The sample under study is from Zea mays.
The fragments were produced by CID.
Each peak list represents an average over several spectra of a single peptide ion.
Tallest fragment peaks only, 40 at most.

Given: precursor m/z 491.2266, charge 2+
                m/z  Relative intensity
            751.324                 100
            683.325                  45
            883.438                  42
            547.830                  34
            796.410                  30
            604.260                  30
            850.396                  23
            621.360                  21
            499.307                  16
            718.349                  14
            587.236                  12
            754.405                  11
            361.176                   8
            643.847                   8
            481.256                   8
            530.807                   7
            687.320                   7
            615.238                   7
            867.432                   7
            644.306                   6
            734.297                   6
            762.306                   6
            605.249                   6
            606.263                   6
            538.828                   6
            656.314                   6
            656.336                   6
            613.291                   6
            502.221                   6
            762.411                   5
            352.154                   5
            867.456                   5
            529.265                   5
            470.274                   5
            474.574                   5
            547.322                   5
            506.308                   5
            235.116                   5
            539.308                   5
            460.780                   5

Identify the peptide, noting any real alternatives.
MVFNEEGR
Confidence: 0.99
Other contenders: none found

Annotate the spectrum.
y3 361.176, y5-17 587.236, y5 604.260, y6-17 734.297, y6 751.324, y7 850.396

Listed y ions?
y3, y5, y6 and y7.

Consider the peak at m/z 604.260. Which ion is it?
m/z 604.260 is due to y5, that is, the last 5 residues (NEEGR), charge 1+.